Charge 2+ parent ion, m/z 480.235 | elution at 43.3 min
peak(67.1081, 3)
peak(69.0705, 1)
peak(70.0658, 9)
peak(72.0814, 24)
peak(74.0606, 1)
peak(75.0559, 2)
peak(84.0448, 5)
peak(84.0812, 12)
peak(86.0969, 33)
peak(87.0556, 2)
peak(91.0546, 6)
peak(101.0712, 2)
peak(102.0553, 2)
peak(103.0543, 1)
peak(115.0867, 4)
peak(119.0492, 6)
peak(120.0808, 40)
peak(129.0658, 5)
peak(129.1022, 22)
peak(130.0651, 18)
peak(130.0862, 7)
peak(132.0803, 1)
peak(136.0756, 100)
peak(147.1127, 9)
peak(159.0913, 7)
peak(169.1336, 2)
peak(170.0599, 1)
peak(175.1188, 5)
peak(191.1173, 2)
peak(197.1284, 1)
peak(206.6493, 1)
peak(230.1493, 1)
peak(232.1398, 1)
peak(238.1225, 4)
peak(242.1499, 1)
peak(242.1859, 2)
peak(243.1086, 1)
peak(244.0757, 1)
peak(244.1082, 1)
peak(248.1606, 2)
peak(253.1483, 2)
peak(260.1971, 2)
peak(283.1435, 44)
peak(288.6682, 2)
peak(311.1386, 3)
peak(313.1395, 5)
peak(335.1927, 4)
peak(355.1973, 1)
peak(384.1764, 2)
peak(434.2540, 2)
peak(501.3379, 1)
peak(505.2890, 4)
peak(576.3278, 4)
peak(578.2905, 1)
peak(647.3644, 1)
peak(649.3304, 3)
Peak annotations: 74.0606 [imm. T]; 84.0812 [imm. K-17]; 101.0712 [internal AG-28]; 120.0808 [imm. F]; 129.0658 [internal AG]; 129.1022 [y(1)-18]; 130.0862 [y(1)-17]; 136.0756 [imm. Y]; 147.1127 [y(1)]; 159.0913 [imm. W]; 230.1493 [y(2)-18]; 244.1082 [internal GW]; 248.1606 [y(2)]; 283.1435 [a(2)]; 311.1386 [b(2)]; 335.1927 [y(3)]; 578.2905 [y(5)]; 649.3304 [y(6)]
Assignment: YFAGWSTK
Estimated confidence: 99%
Molecular formula: C47H62N10O12
Calculated monoisotopic mass: 958.4549 Da
Share of listed intensity explained: 62%
Bonds covered: 5 of 7
Observed mass: 958.455 Da

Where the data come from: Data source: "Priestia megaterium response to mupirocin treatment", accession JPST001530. Origin (species): Priestia megaterium NBRC 15308 = ATCC 14581. Recorded for this sample: strain: NBRC 15308 (ATCC 14581). Protease used: trypsin. Mass spectrometer used: Q Exactive.